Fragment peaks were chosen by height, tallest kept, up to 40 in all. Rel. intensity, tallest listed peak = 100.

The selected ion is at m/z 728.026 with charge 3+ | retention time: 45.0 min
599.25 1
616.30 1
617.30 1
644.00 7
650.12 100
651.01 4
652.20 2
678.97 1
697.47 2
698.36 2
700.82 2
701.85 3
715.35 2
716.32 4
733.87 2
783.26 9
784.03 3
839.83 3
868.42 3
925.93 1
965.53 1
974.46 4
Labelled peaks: 650.12 is y_19 3+, 716.32 is b_7, 733.87 is y_14 2+, 783.26 is y_7, 839.83 is y_16 2+, 868.42 is y_17 2+, 974.46 is y_19 2+
Top candidate: FSPN[Deamidated]GLVPPAITGM[Oxidation]HN[Deamidated]GDAIR [fair, 70%] or FSPN[Deamidated]GLVPPAITGMH[Oxidation]N[Deamidated]GDAIR [speculative, 10%] or none of these [speculative, 20%]
Too few site-determining ions to place the modification firmly.

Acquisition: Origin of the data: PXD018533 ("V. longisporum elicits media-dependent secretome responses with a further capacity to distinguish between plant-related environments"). Origin (species): Verticillium longisporum. Proteolytic enzyme: trypsin. Instrument = LTQ Orbitrap Velos; fragmentation = CID. Fragment tolerance: 0.5 m/z.